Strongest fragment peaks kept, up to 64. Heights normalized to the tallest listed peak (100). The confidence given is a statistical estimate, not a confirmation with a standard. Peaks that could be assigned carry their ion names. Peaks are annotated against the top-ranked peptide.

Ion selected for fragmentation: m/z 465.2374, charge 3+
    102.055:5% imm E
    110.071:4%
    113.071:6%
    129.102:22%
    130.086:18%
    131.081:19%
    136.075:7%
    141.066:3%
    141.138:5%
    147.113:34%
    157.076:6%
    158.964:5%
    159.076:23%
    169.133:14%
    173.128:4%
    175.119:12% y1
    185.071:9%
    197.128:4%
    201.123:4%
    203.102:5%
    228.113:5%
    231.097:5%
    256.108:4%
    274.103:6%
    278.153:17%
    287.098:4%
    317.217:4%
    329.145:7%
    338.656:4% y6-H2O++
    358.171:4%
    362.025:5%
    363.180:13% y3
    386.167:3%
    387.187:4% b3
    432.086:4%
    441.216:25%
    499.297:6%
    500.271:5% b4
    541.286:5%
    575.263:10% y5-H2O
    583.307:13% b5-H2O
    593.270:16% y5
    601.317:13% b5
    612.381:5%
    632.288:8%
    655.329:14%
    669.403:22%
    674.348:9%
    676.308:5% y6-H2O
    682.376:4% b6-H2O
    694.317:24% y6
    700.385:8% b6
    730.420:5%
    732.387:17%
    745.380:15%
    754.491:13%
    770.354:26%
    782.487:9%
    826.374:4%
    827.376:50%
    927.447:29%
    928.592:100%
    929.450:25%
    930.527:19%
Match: KEELTVTETGMR, probability 0.99
Elemental formula: C57H100N16O22S | Mass error: -1.1 ppm | Explained intensity: 17% | Backbone bonds with an ion: 7 of 11 | Residues whose order the peaks leave open: K1-E3, E8-T9, G10-M11

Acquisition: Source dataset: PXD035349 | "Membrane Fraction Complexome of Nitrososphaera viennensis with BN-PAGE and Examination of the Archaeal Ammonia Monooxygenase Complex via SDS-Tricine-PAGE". Taxon: Nitrososphaera viennensis EN76. The sample: strain: EN76; material: membrane fraction; medium: freshwater medium with ammonium chloride and pyruvate; setting: continuous bioreactor culture; extract: n-dodecyl-beta-D-maltoside solubilised membrane proteins, gel bands. The digesting enzyme was trypsin. Instrument for these spectra: Q Exactive HF. These are deconvoluted peaks, so an ion of higher charge, the precursor included, can appear at its 1+ m/z.